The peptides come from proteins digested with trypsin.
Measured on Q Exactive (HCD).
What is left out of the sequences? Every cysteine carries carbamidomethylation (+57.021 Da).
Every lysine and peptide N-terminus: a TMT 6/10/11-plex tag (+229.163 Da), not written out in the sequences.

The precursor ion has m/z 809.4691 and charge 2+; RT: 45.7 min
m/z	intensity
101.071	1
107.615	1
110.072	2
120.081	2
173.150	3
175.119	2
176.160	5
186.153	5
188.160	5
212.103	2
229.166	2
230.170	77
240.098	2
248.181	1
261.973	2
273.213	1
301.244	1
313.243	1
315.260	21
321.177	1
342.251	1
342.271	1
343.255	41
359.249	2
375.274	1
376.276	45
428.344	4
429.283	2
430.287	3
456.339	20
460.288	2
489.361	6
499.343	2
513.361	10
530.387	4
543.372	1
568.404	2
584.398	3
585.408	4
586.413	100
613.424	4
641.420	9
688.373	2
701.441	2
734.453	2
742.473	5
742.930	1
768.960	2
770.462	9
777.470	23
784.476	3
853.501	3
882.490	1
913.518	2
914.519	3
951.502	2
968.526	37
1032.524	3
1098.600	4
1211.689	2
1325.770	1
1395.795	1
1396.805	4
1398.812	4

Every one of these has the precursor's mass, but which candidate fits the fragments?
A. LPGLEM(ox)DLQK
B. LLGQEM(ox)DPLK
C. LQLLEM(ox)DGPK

Selected: B, LLGQEM(ox)DPLK.

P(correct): 0.99
What each peak is: 101.071 (Q immonium) | 230.170 (cleaved tag) | 315.260 (a1) | 343.255 (b1) | 359.249 (y1-NH3) | 376.276 (y1) | 428.344 (a2) | 456.339 (b2) | 489.361 (y2) | 513.361 (b3) | 568.404 (y3-H2O) | 586.413 (y3) | 613.424 (a4) | 641.420 (b4) | 701.441 (y4) | 770.462 (b5) | 777.470 (p-CH4SO++) | 784.476 (y5-CH4SO) | 853.501 (b6-CH4SO) | 913.518 (y6-CH4SO) | 968.526 (b7-CH4SO) | 1032.524 (b7) | 1098.600 (y8-CH4SO) | 1211.689 (y9-CH4SO)